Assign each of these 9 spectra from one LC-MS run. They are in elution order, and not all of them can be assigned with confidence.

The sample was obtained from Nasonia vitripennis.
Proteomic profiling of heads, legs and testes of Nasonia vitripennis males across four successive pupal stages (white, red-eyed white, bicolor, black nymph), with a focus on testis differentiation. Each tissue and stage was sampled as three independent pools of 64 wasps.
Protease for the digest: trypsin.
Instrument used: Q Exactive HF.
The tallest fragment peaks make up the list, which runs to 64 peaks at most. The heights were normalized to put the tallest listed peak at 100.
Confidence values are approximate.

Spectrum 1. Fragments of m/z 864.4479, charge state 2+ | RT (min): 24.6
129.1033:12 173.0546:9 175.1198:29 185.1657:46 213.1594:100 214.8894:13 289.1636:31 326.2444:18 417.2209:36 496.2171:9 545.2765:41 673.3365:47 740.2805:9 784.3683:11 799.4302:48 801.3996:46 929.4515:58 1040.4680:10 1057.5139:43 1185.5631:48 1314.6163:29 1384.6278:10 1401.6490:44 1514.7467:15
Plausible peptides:
1. IVLSEQQQQQQQNR isolated at M+1 (confidence 0.99)
Calculated monoisotopic mass: 1725.8758 Da
Matched intensity: 85%
Identified fragments:
129.1033 12 ?
173.0546 9 ?
175.1198 29 y1
185.1657 46 a2
213.1594 100 b2
214.8894 13 ?
289.1636 31 y2
326.2444 18 b3
417.2209 36 y3
496.2171 9 ?
545.2765 41 y4
673.3365 47 y5
740.2805 9 ?
784.3683 11 y6-NH3
799.4302 48 ?
801.3996 46 y6
929.4515 58 y7
1040.4680 10 ?
1057.5139 43 y8
1185.5631 48 y9
1314.6163 29 y10
1384.6278 10 y11-NH3
1401.6490 44 y11
1514.7467 15 y12

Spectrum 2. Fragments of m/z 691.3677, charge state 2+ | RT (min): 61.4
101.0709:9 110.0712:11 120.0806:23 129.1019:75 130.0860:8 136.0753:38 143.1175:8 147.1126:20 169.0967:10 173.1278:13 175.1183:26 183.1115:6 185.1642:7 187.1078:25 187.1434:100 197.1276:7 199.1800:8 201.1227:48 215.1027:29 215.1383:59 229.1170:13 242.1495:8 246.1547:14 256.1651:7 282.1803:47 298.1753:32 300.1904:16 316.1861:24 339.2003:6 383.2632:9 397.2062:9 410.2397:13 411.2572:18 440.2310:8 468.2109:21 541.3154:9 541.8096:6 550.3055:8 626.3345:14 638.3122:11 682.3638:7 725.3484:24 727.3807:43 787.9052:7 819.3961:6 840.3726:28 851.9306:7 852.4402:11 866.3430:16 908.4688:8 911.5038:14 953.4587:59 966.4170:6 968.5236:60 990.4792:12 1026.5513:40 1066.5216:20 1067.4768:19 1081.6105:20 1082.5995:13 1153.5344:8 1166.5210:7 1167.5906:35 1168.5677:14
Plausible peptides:
1. TLTIIDSGIGM[+31.9898]TK (confidence 0.85)
Calculated monoisotopic mass: 1380.7170 Da
Error: +2.8 ppm
Matched intensity: 40%
Identified fragments:
101.0709 9 ?
110.0712 11 ?
120.0806 23 ?
129.1019 75 y1-H2O
130.0860 8 y1-NH3
136.0753 38 ?
143.1175 8 ?
147.1126 20 y1
169.0967 10 ?
173.1278 13 ?
175.1183 26 ?
183.1115 6 ?
185.1642 7 ?
187.1078 25 ?
187.1434 100 a2
197.1276 7 b2-H2O
199.1800 8 ?
201.1227 48 ?
215.1027 29 ?
215.1383 59 b2
229.1170 13 ?
242.1495 8 ?
246.1547 14 ?
256.1651 7 ?
282.1803 47 ?
298.1753 32 b3-H2O
300.1904 16 ?
316.1861 24 b3
339.2003 6 ?
383.2632 9 ?
397.2062 9 ?
410.2397 13 ?
411.2572 18 b4-H2O
440.2310 8 ?
468.2109 21 y4
541.3154 9 ?
541.8096 6 ?
550.3055 8 ?
626.3345 14 ?
638.3122 11 y6
682.3638 7 precursor-H2O++
725.3484 24 y7
727.3807 43 ?
787.9052 7 ?
819.3961 6 ?
840.3726 28 y8
851.9306 7 ?
852.4402 11 ?
866.3430 16 ?
908.4688 8 ?
911.5038 14 ?
953.4587 59 y9
966.4170 6 ?
968.5236 60 ?
990.4792 12 ?
1026.5513 40 ?
1066.5216 20 ?
1067.4768 19 ?
1081.6105 20 ?
1082.5995 13 ?
1153.5344 8 ?
1166.5210 7 ?
1167.5906 35 y11
1168.5677 14 ?

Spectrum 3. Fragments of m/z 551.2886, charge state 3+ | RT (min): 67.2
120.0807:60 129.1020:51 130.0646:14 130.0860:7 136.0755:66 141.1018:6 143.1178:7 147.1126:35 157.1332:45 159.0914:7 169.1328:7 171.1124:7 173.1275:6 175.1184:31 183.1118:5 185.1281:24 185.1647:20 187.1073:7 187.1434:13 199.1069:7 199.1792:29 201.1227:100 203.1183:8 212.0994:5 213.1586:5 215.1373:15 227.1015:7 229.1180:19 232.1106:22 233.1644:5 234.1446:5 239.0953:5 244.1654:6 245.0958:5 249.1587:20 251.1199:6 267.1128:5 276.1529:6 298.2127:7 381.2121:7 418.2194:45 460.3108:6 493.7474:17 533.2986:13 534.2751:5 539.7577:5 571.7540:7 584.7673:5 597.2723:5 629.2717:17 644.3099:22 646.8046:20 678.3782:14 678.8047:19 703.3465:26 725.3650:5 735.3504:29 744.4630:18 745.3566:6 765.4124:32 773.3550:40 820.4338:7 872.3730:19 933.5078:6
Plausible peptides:
1. RFNPEEISSMVLTK isolated at M+1 (confidence 0.99)
Calculated monoisotopic mass: 1649.8447 Da
Matched intensity: 29%
Identified fragments:
120.0807 60 immonium F
129.1020 51 y1-H2O
130.0646 14 ?
130.0860 7 y1-NH3
136.0755 66 ?
141.1018 6 ?
143.1178 7 ?
147.1126 35 y1
157.1332 45 ?
159.0914 7 ?
169.1328 7 ?
171.1124 7 ?
173.1275 6 ?
175.1184 31 ?
183.1118 5 ?
185.1281 24 ?
185.1647 20 ?
187.1073 7 ?
187.1434 13 ?
199.1069 7 ?
199.1792 29 ?
201.1227 100 ?
203.1183 8 ?
212.0994 5 ?
213.1586 5 ?
215.1373 15 ?
227.1015 7 ?
229.1180 19 ?
232.1106 22 ?
233.1644 5 ?
234.1446 5 ?
239.0953 5 ?
244.1654 6 ?
245.0958 5 ?
249.1587 20 ?
251.1199 6 ?
267.1128 5 ?
276.1529 6 ?
298.2127 7 ?
381.2121 7 ?
418.2194 45 b3
460.3108 6 y4
493.7474 17 ?
533.2986 13 ?
534.2751 5 ?
539.7577 5 ?
571.7540 7 ?
584.7673 5 ?
597.2723 5 ?
629.2717 17 ?
644.3099 22 b5
646.8046 20 ?
678.3782 14 y6
678.8047 19 ?
703.3465 26 ?
725.3650 5 ?
735.3504 29 ?
744.4630 18 ?
745.3566 6 a6
765.4124 32 y7
773.3550 40 b6
820.4338 7 ?
872.3730 19 ?
933.5078 6 ?

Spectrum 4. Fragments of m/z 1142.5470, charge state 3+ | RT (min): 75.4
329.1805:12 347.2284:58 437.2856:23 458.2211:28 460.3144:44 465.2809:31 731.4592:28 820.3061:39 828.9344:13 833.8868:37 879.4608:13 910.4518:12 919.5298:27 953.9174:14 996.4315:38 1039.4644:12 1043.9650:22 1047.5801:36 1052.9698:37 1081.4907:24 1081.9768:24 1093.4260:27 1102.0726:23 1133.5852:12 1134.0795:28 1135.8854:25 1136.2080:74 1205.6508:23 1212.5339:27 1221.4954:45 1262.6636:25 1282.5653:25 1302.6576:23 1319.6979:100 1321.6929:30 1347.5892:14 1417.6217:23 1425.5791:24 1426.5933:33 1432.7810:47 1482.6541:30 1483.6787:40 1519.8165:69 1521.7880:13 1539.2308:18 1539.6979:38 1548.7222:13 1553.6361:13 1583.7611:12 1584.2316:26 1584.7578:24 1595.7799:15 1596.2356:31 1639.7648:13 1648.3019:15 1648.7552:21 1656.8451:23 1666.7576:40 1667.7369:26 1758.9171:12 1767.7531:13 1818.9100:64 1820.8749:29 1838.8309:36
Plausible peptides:
1. KEAESC[+57.0215]DC[+57.0215]LQGFQLTHSLGGGTGAGMGTLLISK isolated at M+2 (confidence 0.98)
Calculated monoisotopic mass: 3422.6269 Da
Matched intensity: 64%
Identified fragments:
329.1805 12 b3
347.2284 58 y3
437.2856 23 ?
458.2211 28 b4
460.3144 44 y4
465.2809 31 ?
731.4592 28 y7
820.3061 39 b7
828.9344 13 y18++
833.8868 37 ?
879.4608 13 y19++
910.4518 12 ?
919.5298 27 y9
953.9174 14 ?
996.4315 38 b17++
1039.4644 12 ?
1043.9650 22 b18-H2O++
1047.5801 36 y11
1052.9698 37 b18++
1081.4907 24 b19++
1081.9768 24 ?
1093.4260 27 b9
1102.0726 23 y23++
1133.5852 12 ?
1134.0795 28 ?
1135.8854 25 precursor-H2O+++
1136.2080 74 precursor-NH3+++
1205.6508 23 y13
1212.5339 27 ?
1221.4954 45 b10
1262.6636 25 y14
1282.5653 25 ?
1302.6576 23 y26++
1319.6979 100 y15
1321.6929 30 ?
1347.5892 14 ?
1417.6217 23 b28-NH3++
1425.5791 24 b12
1426.5933 33 b12 isotope
1432.7810 47 y16
1482.6541 30 b29++
1483.6787 40 ?
1519.8165 69 y17
1521.7880 13 ?
1539.2308 18 b30++
1539.6979 38 y30-NH3++
1548.7222 13 ?
1553.6361 13 b13
1583.7611 12 y31++
1584.2316 26 ?
1584.7578 24 ?
1595.7799 15 b31++
1596.2356 31 ?
1639.7648 13 y32-NH3++
1648.3019 15 y32++
1648.7552 21 ?
1656.8451 23 y18
1666.7576 40 ?
1667.7369 26 ?
1758.9171 12 ?
1767.7531 13 b15
1818.9100 64 ?
1820.8749 29 ?
1838.8309 36 ?

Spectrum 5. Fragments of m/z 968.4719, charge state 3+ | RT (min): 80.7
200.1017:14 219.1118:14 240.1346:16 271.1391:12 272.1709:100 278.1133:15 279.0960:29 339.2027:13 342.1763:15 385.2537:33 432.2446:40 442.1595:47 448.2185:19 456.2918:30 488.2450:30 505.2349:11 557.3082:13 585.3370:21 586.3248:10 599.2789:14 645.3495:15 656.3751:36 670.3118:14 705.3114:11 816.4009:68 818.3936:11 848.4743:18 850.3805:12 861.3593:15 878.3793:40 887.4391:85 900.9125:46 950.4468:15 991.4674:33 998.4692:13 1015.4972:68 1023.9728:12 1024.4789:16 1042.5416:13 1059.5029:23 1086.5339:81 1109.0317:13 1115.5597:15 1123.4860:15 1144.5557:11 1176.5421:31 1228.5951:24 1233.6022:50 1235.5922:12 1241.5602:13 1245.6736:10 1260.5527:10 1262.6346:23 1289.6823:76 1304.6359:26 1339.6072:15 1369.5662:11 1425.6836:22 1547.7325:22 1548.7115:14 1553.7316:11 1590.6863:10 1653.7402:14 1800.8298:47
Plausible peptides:
1. IGYNPAAVAFVPISGWHGDNM[+31.9898]LEPSTK (confidence 0.40)
Identified fragments:
200.1017 14 ?
219.1118 14 ?
240.1346 16 ?
271.1391 12 ?
272.1709 100 ?
278.1133 15 ?
279.0960 29 ?
339.2027 13 ?
342.1763 15 ?
385.2537 33 ?
432.2446 40 y4
442.1595 47 ?
448.2185 19 b4
456.2918 30 ?
488.2450 30 ?
505.2349 11 ?
557.3082 13 ?
585.3370 21 ?
586.3248 10 ?
599.2789 14 b6-NH3
645.3495 15 ?
656.3751 36 ?
670.3118 14 b7-NH3
705.3114 11 ?
816.4009 68 ?
818.3936 11 ?
848.4743 18 ?
850.3805 12 ?
861.3593 15 ?
878.3793 40 ?
887.4391 85 ?
900.9125 46 y16++
950.4468 15 y17++
991.4674 33 ?
998.4692 13 ?
1015.4972 68 ?
1023.9728 12 y18++
1024.4789 16 y18++ isotope
1042.5416 13 ?
1059.5029 23 y19++
1086.5339 81 ?
1109.0317 13 y20++
1115.5597 15 ?
1123.4860 15 y10
1144.5557 11 y21++
1176.5421 31 ?
1228.5951 24 y23++
1233.6022 50 ?
1235.5922 12 ?
1241.5602 13 ?
1245.6736 10 ?
1260.5527 10 y11
1262.6346 23 ?
1289.6823 76 ?
1304.6359 26 ?
1339.6072 15 ?
1369.5662 11 ?
1425.6836 22 ?
1547.7325 22 ?
1548.7115 14 ?
1553.7316 11 ?
1590.6863 10 y14
1653.7402 14 ?
1800.8298 47 y16

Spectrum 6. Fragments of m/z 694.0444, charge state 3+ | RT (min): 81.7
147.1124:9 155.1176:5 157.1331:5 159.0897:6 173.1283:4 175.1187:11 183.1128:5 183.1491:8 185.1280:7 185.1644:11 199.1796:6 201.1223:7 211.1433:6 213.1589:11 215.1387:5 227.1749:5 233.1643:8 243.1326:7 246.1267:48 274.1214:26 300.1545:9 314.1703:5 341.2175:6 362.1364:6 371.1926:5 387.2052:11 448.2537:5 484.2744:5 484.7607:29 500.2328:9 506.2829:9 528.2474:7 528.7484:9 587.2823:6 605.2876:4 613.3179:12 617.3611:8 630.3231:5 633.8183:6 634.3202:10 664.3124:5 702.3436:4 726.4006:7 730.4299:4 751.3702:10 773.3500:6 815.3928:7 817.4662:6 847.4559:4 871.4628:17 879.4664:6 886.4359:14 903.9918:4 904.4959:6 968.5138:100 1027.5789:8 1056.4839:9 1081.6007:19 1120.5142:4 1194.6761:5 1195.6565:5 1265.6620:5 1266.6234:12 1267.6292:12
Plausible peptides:
1. C[+57.0215]LIEALDAILPPSRPTDKA (confidence 0.90)
Calculated monoisotopic mass: 2079.1034 Da
Error: +3.8 ppm
Matched intensity: 57%
Identified fragments:
147.1124 9 ?
155.1176 5 ?
157.1331 5 int(AL-CO)
159.0897 6 ?
173.1283 4 ?
175.1187 11 ?
183.1128 5 ?
183.1491 8 int(LP-CO)
185.1280 7 int(AL)
185.1644 11 ?
199.1796 6 int(LI-CO)
201.1223 7 y2-NH3
211.1433 6 int(LP)
213.1589 11 ?
215.1387 5 int(IE-CO)
227.1749 5 int(LI)
233.1643 8 ?
243.1326 7 int(IE)
246.1267 48 a2
274.1214 26 b2
300.1545 9 int(ALD)
314.1703 5 int(IEA)
341.2175 6 ?
362.1364 6 ?
371.1926 5 int(ALDA)
387.2052 11 b3
448.2537 5 ?
484.2744 5 ?
484.7607 29 y9++
500.2328 9 ?
506.2829 9 ?
528.2474 7 ?
528.7484 9 ?
587.2823 6 b5
605.2876 4 ?
613.3179 12 ?
617.3611 8 ?
630.3231 5 ?
633.8183 6 ?
634.3202 10 ?
664.3124 5 ?
702.3436 4 ?
726.4006 7 ?
730.4299 4 ?
751.3702 10 ?
773.3500 6 ?
815.3928 7 b7
817.4662 6 ?
847.4559 4 y16++
871.4628 17 y8
879.4664 6 ?
886.4359 14 b8
903.9918 4 y17++
904.4959 6 y17++ isotope
968.5138 100 y9
1027.5789 8 ?
1056.4839 9 ?
1081.6007 19 y10
1120.5142 4 ?
1194.6761 5 y11
1195.6565 5 ?
1265.6620 5 ?
1266.6234 12 ?
1267.6292 12 ?

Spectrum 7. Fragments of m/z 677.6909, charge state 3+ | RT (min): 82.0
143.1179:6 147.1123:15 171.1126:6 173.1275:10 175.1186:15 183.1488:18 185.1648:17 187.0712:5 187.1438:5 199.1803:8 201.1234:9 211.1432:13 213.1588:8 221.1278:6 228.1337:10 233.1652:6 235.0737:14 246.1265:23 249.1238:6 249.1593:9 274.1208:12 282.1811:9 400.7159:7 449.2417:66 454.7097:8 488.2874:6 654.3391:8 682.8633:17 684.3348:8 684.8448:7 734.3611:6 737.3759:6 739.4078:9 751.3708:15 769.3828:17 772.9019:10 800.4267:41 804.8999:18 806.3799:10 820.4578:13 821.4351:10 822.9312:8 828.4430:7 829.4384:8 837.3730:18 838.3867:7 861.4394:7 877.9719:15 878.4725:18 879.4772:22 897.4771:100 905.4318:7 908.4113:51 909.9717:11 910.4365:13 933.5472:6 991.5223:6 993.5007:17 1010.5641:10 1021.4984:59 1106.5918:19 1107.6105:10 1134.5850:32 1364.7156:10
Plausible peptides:
1. C[+57.0215]LIEALDAILPPSRPTDK with a sodium ion in place of a proton (+21.982 Da) (unlocalised) (confidence 0.40)
Identified fragments:
143.1179 6 ?
147.1123 15 y1
171.1126 6 ?
173.1275 10 ?
175.1186 15 ?
183.1488 18 int(LP-CO)
185.1648 17 ?
187.0712 5 int(DA)
187.1438 5 ?
199.1803 8 ?
201.1234 9 ?
211.1432 13 int(LP)
213.1588 8 ?
221.1278 6 ?
228.1337 10 ?
233.1652 6 ?
235.0737 14 ?
246.1265 23 a2
249.1238 6 ?
249.1593 9 ?
274.1208 12 b2
282.1811 9 ?
400.7159 7 y7++
449.2417 66 y8++
454.7097 8 ?
488.2874 6 ?
654.3391 8 ?
682.8633 17 ?
684.3348 8 ?
684.8448 7 ?
734.3611 6 ?
737.3759 6 ?
739.4078 9 ?
751.3708 15 ?
769.3828 17 ?
772.9019 10 ?
800.4267 41 y7
804.8999 18 ?
806.3799 10 ?
820.4578 13 ?
821.4351 10 ?
822.9312 8 y15++
828.4430 7 ?
829.4384 8 ?
837.3730 18 b7
838.3867 7 ?
861.4394 7 ?
877.9719 15 ?
878.4725 18 ?
879.4772 22 y16++
897.4771 100 y8
905.4318 7 ?
908.4113 51 b8
909.9717 11 ?
910.4365 13 ?
933.5472 6 ?
991.5223 6 ?
993.5007 17 a9
1010.5641 10 y9
1021.4984 59 b9
1106.5918 19 a10
1107.6105 10 ?
1134.5850 32 b10
1364.7156 10 ?

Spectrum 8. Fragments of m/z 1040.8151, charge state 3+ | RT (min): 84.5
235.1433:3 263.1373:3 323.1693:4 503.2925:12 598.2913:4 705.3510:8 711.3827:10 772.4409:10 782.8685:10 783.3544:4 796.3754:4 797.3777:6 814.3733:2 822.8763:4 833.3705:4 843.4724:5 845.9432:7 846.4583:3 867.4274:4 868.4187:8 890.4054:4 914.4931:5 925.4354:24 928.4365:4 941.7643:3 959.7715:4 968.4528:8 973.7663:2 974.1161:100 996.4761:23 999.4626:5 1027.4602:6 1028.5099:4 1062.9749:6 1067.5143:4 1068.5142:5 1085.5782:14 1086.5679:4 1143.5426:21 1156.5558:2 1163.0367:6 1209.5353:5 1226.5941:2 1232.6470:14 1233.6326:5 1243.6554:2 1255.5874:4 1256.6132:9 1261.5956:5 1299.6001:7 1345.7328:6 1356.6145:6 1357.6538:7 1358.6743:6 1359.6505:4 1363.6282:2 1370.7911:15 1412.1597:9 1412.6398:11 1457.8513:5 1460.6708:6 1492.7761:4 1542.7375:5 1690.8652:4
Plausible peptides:
1. AEPPQC[+57.0215]LSLAWSTDGQTLFAGYSDNTIR with a sodium ion in place of a proton (+21.982 Da); the site is not settled (confidence 0.90)
Identified fragments:
235.1433 3 ?
263.1373 3 ?
323.1693 4 int(PPQ)
503.2925 12 y4
598.2913 4 ?
705.3510 8 y6
711.3827 10 ?
772.4409 10 ?
782.8685 10 ?
783.3544 4 ?
796.3754 4 b7
797.3777 6 ?
814.3733 2 ?
822.8763 4 ?
833.3705 4 ?
843.4724 5 ?
845.9432 7 ?
846.4583 3 ?
867.4274 4 ?
868.4187 8 y7
890.4054 4 ?
914.4931 5 ?
925.4354 24 y8
928.4365 4 ?
941.7643 3 y25+++
959.7715 4 ?
968.4528 8 ?
973.7663 2 ?
974.1161 100 y26+++
996.4761 23 b9
999.4626 5 ?
1027.4602 6 y18++
1028.5099 4 ?
1062.9749 6 y19++
1067.5143 4 b10
1068.5142 5 b10 isotope
1085.5782 14 ?
1086.5679 4 ?
1143.5426 21 y10
1156.5558 2 ?
1163.0367 6 y21++
1209.5353 5 ?
1226.5941 2 ?
1232.6470 14 ?
1233.6326 5 ?
1243.6554 2 ?
1255.5874 4 ?
1256.6132 9 y11
1261.5956 5 ?
1299.6001 7 y23++
1345.7328 6 ?
1356.6145 6 ?
1357.6538 7 y12
1358.6743 6 ?
1359.6505 4 ?
1363.6282 2 y24++
1370.7911 15 ?
1412.1597 9 y25++
1412.6398 11 ?
1457.8513 5 ?
1460.6708 6 y26++
1492.7761 4 ?
1542.7375 5 y14
1690.8652 4 ?

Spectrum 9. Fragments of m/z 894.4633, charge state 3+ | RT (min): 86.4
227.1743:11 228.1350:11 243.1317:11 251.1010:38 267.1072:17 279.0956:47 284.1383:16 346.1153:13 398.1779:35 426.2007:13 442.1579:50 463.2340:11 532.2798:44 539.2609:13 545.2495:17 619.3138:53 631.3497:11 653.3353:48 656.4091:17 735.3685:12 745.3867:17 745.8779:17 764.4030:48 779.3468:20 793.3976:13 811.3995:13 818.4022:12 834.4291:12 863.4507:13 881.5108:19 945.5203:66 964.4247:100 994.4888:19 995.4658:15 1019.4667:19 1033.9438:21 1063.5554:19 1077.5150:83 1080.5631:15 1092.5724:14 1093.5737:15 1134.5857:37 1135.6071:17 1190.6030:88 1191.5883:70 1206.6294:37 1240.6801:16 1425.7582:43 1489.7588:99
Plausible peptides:
1. HEPVGVC[+57.0215]GQIIPWNFPILM[+15.9949]AAWK isolated at M+2 (confidence 0.85)
2. HEPVGVC[+57.0215]GQIIPWNFPILMAAW[+15.9949]K isolated at M+2 (confidence 0.10)
The fragments leave the site open.
Calculated monoisotopic mass: 2678.3502 Da
Matched intensity: 53%
Identified fragments, taking the likeliest candidate:
227.1743 11 int(II)
228.1350 11 ?
243.1317 11 ?
251.1010 38 ?
267.1072 17 b2
279.0956 47 ?
284.1383 16 int(PW)
346.1153 13 int(C[+57.0215]GQ)
398.1779 35 int(PWN)
426.2007 13 ?
442.1579 50 ?
463.2340 11 b4
532.2798 44 ?
539.2609 13 b10++
545.2495 17 int(PWNF)
619.3138 53 b6
631.3497 11 ?
653.3353 48 ?
656.4091 17 ?
735.3685 12 ?
745.3867 17 y12++
745.8779 17 ?
764.4030 48 ?
779.3468 20 b7
793.3976 13 ?
811.3995 13 ?
818.4022 12 ?
834.4291 12 ?
863.4507 13 ?
881.5108 19 ?
945.5203 66 y8
964.4247 100 b9
994.4888 19 ?
995.4658 15 ?
1019.4667 19 ?
1033.9438 21 ?
1063.5554 19 ?
1077.5150 83 b10
1080.5631 15 y18++
1092.5724 14 y9
1093.5737 15 y9 isotope
1134.5857 37 ?
1135.6071 17 ?
1190.6030 88 b11
1191.5883 70 ?
1206.6294 37 y10
1240.6801 16 ?
1425.7582 43 y12-CH4SO
1489.7588 99 y12